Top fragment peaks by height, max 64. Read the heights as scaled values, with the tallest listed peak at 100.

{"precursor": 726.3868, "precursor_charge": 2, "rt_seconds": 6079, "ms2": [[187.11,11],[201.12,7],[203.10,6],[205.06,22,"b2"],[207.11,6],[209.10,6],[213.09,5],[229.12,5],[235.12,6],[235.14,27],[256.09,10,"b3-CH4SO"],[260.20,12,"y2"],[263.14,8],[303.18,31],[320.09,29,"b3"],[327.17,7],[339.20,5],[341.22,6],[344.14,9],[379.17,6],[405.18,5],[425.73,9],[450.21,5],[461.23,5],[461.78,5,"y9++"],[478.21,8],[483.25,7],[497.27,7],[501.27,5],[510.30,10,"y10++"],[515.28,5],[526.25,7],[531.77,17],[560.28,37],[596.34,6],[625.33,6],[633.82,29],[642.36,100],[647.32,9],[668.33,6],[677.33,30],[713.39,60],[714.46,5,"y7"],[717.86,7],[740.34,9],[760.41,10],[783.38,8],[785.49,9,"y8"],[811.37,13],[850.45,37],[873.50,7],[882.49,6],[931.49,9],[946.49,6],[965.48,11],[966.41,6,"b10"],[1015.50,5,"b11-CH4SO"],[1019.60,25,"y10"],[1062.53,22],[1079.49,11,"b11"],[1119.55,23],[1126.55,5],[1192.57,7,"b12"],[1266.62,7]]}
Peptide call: M[Oxidation]GDIPHANGGLLLK
Chance of being right: 99%
PTMs: oxidation on M1; Elemental formula: C63H106N18O19S; Theoretical neutral mass: 1450.7602 Da; Explained intensity: 18%; Backbone bonds with an ion: 9 of 13; From protein: Probable phosphoketolase (CT1524, Q8KCA0)

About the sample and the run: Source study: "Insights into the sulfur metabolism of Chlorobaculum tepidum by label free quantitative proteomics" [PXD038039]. organism=Chlorobaculum tepidum TLS. Recorded for this sample: material: whole cell lysate; time: 40 hours post incubation. Peptides were produced with trypsin as the protease. Fragmentation: HCD.